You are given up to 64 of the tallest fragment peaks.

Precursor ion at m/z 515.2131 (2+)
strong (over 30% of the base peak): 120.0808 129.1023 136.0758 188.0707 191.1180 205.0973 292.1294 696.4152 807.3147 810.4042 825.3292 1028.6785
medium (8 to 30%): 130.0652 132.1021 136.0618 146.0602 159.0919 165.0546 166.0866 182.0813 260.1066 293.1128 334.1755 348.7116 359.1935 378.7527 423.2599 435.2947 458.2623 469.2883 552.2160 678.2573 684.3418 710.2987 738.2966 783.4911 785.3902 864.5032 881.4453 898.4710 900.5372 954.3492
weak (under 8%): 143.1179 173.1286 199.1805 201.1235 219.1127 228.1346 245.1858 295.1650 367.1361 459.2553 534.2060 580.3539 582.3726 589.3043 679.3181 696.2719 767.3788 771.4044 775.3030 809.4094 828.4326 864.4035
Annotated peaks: 205.0973 is y_1; 292.1294 is y_2; 552.2160 is b_6; 738.2966 is b_7; 825.3292 is b_8; 534.2060 is b_6-H2O; 807.3147 is b_8-H2O; 710.2987 is a_7; 159.0919 is imm W
Best hit: GQHGGDWSW, 90%
Modifications: none; Chemical formula: C46H56N14O14; Theoretical neutral mass: 1028.4100 Da; Precursor mass error: +1.6 ppm; Matched intensity: 20%; Bond coverage: 3 of 8; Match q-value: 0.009; Organism: Homo sapiens; Order not fixed by the main ion series: G1-D6

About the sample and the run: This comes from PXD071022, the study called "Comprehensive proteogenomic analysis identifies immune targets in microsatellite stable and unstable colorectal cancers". Source organism: Homo sapiens. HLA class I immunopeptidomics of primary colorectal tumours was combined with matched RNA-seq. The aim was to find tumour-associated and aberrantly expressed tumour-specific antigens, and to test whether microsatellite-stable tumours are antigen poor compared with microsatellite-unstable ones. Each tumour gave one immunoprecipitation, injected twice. Conditions of this sample: material: primary tumor tissue (colon); clinical group: gastrointestinal stromal tumor; extract: HLA class I peptides (W6/32 immunoprecipitation). The peptides were analyzed without enzymatic digestion. Source instrument: Orbitrap Ascend.